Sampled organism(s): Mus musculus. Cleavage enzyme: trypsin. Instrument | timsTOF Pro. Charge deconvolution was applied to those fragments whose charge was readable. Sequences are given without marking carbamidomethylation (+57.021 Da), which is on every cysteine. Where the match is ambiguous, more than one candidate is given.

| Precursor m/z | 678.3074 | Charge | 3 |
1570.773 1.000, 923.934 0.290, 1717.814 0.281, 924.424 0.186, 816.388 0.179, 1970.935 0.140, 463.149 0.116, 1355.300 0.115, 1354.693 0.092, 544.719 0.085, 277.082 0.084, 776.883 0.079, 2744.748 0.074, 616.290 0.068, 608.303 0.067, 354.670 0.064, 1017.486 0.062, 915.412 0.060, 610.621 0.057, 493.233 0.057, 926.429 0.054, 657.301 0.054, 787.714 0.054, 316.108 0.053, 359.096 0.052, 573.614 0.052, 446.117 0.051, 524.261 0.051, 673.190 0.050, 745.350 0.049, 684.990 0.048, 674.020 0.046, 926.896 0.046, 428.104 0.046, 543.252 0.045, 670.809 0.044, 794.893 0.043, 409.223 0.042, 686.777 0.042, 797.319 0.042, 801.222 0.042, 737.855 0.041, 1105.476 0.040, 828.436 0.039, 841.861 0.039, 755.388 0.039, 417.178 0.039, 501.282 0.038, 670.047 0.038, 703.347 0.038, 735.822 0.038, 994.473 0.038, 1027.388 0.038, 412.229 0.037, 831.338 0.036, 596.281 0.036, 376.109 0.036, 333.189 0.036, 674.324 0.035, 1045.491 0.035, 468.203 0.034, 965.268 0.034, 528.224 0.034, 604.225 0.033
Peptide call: DAEM[+15.9949]PATEKDLAEDAPWK
How sure: fairly confident
Next best: n/a
Explained intensity: 45%; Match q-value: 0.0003; Protein: Filamin-A (Flna, Q8BTM8); Protein positions: 25-42; Protein's organism: Mus musculus; Precursor neutral mass: 2031.900 Da; Stretches of unproven order: D1-A2, P5-L11, E13-D14, A15-P16, W17-K18
Peak identities:
m/z 333.189: y2
m/z 417.178: int. M[+15.9949]PAT
m/z 463.149: b4
m/z 501.282: y4
m/z 616.290: y16³⁺
m/z 745.350: y6
m/z 776.883: y14-H2O²⁺
m/z 816.388: y7
m/z 841.861: b16-H2O²⁺
m/z 915.412: y16-NH3²⁺
m/z 923.934: y16²⁺
m/z 1570.773: y14
m/z 1717.814: y15